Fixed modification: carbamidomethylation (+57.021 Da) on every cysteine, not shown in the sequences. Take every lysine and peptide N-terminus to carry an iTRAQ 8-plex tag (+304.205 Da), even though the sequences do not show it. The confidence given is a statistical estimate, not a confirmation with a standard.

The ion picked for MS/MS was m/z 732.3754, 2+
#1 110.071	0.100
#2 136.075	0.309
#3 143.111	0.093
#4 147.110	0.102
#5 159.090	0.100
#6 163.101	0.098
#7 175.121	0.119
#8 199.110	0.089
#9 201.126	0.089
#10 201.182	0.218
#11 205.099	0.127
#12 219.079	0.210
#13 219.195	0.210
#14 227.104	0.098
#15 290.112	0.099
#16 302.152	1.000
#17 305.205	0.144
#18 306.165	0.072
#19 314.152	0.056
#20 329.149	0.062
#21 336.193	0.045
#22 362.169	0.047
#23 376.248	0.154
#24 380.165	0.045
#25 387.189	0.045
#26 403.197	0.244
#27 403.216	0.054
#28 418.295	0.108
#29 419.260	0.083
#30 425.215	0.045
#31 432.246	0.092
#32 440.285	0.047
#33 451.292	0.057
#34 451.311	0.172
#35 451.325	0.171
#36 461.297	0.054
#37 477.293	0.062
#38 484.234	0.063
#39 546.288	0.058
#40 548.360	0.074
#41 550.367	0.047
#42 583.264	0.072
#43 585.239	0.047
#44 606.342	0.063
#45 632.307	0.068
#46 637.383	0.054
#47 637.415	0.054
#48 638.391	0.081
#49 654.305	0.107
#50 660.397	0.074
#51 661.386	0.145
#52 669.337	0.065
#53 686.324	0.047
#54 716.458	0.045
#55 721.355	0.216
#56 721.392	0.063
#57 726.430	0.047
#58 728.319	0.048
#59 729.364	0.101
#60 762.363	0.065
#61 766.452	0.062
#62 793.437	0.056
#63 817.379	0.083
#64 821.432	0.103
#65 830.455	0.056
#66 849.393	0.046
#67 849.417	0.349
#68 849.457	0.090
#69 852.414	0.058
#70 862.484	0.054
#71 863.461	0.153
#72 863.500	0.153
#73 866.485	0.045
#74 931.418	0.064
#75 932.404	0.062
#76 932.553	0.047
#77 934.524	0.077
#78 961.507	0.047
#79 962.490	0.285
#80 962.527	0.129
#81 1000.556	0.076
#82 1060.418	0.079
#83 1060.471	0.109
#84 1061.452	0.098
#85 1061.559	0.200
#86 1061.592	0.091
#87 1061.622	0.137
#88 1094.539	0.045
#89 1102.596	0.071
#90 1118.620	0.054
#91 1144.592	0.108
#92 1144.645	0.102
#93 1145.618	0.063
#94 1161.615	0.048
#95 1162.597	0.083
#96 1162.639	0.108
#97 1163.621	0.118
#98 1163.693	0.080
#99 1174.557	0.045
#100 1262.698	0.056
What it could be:
1. ATEDQLVTPW: 0.99
Molecular formula: C59[13C]7H102N15[15N]O21 | Monoisotopic mass: 1462.7611 Da | Error: -16.9 ppm | Backbone bonds with an ion: 9 of 9 | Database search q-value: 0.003 | Termini: one end was not made by the enzyme | Residues whose order the peaks leave open: none
Fragment matches: imm(W) at 159.090 | y1 at 205.099 | y2 at 302.152 | b1 at 376.248 | y3 at 403.197 | b2 at 477.293 | b3 at 606.342 | b4 at 721.355 | a5 at 821.432 | b5 at 849.417 | a6 at 934.524 | b6 at 962.527 | b7 at 1061.592 | b8-NH3 at 1145.618 | b8 at 1162.639

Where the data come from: Sample: Arachis hypogaea. The sample: run type: fraction series; material: shell; extract: high-pH reversed-phase peptide fraction; itraq channels: mixed treatment conditions. Digest: trypsin. Source instrument: TripleTOF 5600.